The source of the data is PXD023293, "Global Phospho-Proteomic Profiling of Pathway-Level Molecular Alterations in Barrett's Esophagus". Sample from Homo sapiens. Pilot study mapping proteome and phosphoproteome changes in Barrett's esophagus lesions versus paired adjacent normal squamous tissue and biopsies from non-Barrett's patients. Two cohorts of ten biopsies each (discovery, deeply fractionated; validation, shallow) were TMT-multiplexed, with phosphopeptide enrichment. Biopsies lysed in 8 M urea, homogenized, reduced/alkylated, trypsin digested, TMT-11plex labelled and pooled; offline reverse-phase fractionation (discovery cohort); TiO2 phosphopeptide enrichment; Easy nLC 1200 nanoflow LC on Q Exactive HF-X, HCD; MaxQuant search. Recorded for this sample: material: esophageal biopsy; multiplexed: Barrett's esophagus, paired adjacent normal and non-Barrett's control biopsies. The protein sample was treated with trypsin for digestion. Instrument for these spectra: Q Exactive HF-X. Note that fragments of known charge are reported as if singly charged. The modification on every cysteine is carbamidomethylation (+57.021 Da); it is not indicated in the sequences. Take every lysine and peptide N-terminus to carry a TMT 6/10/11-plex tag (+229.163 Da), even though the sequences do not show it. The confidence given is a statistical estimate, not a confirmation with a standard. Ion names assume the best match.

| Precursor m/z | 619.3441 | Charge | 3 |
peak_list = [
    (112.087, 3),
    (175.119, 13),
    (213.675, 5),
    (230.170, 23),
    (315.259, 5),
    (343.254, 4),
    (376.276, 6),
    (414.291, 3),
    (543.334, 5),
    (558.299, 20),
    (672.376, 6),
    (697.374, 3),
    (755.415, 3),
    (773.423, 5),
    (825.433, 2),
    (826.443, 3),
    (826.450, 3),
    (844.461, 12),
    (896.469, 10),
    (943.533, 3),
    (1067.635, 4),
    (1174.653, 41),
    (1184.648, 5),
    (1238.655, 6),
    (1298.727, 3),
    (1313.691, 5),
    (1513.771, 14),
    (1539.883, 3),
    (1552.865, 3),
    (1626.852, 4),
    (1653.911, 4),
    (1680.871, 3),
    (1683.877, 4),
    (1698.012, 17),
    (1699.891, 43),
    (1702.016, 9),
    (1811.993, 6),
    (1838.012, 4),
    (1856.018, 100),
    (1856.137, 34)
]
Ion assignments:
| m/z | ion |
|---|---|
| 175.119 | y1 +R |
| 558.299 | y6 |
| 1184.648 | y12 |
| 1313.691 | y13 +E |
| 1513.771 | y15 +AE |
| 343.254 | b1 +I |
| 414.291 | b2 +A |
| 543.334 | b3 +E |
| 672.376 | b4 +E |
| 773.423 | b5 +T |
| 844.461 | b6 +A |
| 943.533 | b7 +V |
| 1298.727 | b10 +AQR |
| 755.415 | b13++ +PGG |
| 697.374 | y7-NH3 |
| 825.433 | y8-NH3 |
| 896.469 | y9-NH3 |
| 826.450 | b6-H2O |
| 315.259 | a1 |
| 1856.018 | p |
| 112.087 | Imm-R-NH3 |
| 230.170 | tag ion |
Best candidate: IAEETAVAQRPGGATR 99%
Molecular formula: C75[13C]4H135N24[15N]O26; Monoisotopic mass: 1855.0115 Da; Matched intensity: 56%; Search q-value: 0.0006; Protein: Golgin subfamily A member 1 (GOLGA1, Q92805); Position in protein: 9-24; Organism: Homo sapiens; Precursor neutral mass: 1855.010 Da; Order not fixed by the main ion series: A8-R10, P11-G13, A14-T15